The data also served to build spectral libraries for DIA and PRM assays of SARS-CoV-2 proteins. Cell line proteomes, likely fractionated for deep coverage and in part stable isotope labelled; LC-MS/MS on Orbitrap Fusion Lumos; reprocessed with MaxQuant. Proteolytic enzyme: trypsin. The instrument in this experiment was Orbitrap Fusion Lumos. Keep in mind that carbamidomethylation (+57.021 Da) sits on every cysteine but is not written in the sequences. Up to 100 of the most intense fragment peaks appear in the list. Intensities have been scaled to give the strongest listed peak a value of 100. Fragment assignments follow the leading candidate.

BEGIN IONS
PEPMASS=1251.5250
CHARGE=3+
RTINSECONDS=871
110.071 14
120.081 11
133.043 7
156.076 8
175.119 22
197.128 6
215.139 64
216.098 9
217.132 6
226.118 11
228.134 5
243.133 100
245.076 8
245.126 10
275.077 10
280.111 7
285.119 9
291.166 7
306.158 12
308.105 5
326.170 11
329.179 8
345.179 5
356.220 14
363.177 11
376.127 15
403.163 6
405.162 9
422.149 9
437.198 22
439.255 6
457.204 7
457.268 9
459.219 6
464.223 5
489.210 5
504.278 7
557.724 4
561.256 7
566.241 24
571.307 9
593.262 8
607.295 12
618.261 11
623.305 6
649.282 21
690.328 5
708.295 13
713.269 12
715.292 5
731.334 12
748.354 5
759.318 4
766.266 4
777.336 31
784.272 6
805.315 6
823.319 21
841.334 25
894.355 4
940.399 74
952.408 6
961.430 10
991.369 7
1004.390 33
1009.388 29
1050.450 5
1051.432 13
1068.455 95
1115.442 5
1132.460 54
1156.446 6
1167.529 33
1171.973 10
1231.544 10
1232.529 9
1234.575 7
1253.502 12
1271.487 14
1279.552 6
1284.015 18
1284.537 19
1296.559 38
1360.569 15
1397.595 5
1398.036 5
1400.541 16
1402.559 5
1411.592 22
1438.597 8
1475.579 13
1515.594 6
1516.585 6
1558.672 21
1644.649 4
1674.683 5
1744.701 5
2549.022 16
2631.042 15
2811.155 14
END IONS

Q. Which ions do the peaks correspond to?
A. 110.071 is imm(H); 120.081 is imm(F); 133.043 is imm(C(cam)); 175.119 is y1; 215.139 is a2; 243.133 is b2; 306.158 is y2; 329.179 is int(ITN); 356.220 is b3; 363.177 is int(PQH); 376.127 is int(TNC); 422.149 is int(NCF); 437.198 is y3; 439.255 is b4-H2O; 457.268 is b4; 464.223 is int(PQHT); 489.210 is int(ITNC); 557.724 is y8-H2O^2; 566.241 is y4; 571.307 is b5; 593.262 is int(PQHTE); 607.295 is int(PFPQH); 649.282 is y5-CH4SO; 708.295 is int(PQHTED); 713.269 is y5; 731.334 is b6; 777.336 is y6-CH4SO; 823.319 is y6-H2O; 841.334 is y6; 940.399 is y7-CH4SO; 1004.390 is y7; 1068.455 is y8-CH4SO; 1115.442 is y8-NH3; 1132.460 is y8; 1167.529 is y9-CH4SO; 1231.544 is y9; 1296.559 is y10-CH4SO; 1360.569 is y10; 1411.592 is y11-CH4SO; 1475.579 is y11; 2631.042 is y21; 2811.155 is y23-CH4SO

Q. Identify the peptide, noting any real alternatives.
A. LEITNCFPFPQHTEDDADFDEVQYQM(ox)EMMR
Reliability: 0.99

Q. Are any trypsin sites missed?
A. Missed sites: 0.

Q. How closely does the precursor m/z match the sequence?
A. Error -1.2 ppm vs. calculated m/z 1251.5265.